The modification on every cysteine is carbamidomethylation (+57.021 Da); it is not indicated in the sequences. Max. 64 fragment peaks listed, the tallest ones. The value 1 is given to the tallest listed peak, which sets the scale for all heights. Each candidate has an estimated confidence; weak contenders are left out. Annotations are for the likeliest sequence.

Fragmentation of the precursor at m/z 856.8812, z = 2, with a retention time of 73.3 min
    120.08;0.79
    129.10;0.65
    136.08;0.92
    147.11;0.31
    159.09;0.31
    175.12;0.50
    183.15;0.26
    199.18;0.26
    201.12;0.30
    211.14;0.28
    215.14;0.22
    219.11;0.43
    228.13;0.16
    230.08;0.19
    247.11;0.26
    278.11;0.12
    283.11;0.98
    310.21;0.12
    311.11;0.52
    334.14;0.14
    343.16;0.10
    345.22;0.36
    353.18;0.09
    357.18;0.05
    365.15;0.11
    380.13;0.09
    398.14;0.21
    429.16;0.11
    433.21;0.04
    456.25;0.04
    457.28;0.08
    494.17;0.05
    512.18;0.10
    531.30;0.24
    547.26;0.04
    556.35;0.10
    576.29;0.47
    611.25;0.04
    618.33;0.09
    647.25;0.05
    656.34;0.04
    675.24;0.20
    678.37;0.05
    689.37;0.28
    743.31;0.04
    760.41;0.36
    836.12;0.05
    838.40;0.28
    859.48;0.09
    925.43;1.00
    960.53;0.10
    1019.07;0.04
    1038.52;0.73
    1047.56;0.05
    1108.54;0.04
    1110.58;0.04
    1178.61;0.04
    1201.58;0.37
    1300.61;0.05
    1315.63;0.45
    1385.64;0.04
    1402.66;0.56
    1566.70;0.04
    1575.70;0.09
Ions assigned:
y1 175.12
y3 345.22
y4 531.30
y5 678.37
y6 838.40
y7 925.43
y8 1038.52
y9 1201.58
y10 1315.63
y11 1402.66
b2 311.11
b3 398.14
b4 512.18
b5 675.24
y11-NH3 1385.64
b2-CH4SO 247.11
b3-CH4SO 334.14
b3-H2O 380.13
b4-H2O 494.17
b5-CH4SO 611.25
a2 283.11
a5 647.25
int(LS) 201.12
int(NY) 278.11
int(YSN) 365.15
immonium F 120.08
immonium Y 136.08
immonium W 159.09
Call: M[+15.9949]YSNYLSCFWGLR
Est. probability: 99%
Other candidates: none found
Chemical formula: C78H109N19O21S2
Monoisotopic mass: 1711.7487 Da
Share of listed intensity explained: 64%
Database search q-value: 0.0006
Neutral mass: 1711.748 Da

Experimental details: Digestion enzyme: trypsin. Measured on Q Exactive HF.